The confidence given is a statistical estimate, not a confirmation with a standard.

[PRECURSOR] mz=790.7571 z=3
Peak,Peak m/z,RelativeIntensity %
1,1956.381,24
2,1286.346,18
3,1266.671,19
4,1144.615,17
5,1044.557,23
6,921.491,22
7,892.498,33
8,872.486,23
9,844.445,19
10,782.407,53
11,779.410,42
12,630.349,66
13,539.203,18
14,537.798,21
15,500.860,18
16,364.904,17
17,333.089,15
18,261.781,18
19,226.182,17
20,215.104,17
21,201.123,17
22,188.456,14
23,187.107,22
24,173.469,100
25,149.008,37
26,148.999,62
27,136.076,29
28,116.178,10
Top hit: DIHTLAQLISAYSLVDPEK(cm)AK
Est. probability: 35%
Other possibilities: none
Neutral mass: 2369.249 Da
Ion assignments:
- y5, 630.349
- b7, 779.410
- b8, 892.498
- Imm-Y, 136.076
- y9, 1044.557
- b10-H2O(2+), 537.798
- y7, 844.445
- a2, 201.123

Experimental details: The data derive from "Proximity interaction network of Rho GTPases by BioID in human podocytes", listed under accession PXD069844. Taxonomy: Homo sapiens. BioID proximity labelling in immortalized human podocytes with BirA-tagged RhoA, Rac1 and Cdc42 baits. Baits cover wild-type, nucleotide-free and constitutively active forms to map interactors of each nucleotide state. Conditions of this sample: material: immortalized podocytes, streptavidin pulldown. The peptides result from digestion with trypsin. Acquisition was done on Orbitrap Fusion.